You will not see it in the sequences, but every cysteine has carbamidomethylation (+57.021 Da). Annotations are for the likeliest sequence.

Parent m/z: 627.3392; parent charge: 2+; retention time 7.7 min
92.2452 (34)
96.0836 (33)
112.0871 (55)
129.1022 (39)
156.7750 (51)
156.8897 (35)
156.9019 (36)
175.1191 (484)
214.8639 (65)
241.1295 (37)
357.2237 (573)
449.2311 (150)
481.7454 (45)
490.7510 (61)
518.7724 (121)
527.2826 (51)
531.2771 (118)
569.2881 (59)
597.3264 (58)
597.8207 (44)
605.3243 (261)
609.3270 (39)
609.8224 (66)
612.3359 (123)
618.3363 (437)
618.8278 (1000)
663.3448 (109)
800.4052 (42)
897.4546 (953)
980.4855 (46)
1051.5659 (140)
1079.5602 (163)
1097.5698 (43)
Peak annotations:
175.1191  y1
663.3448  y7
800.4052  y8
897.4546  y9
449.2311  y9++
527.2826  y10++
357.2237  b3
980.4855  b10
490.7510  b10++
1079.5602  b11
518.7724  y10-NH3++
569.2881  y11-NH3++
481.7454  b10-H2O++
531.2771  b11-H2O++
1051.5659  a11
618.3363  parent-H2O++
618.8278  parent-NH3++
112.0871  imm. R-NH3
Possible sequences:
* VTRPHGTSGSVR 99%
Calculated mass: 1252.6636 Da | Share of listed intensity explained: 83% | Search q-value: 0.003 | Protein: Large ribosomal subunit protein eL33 (A0A7M7QF19) | Taxon: Nasonia vitripennis | Precursor neutral mass: 1252.664 Da

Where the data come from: Taxon: Nasonia vitripennis. The peptides come from proteins digested with trypsin. Spectra were acquired on Q Exactive HF.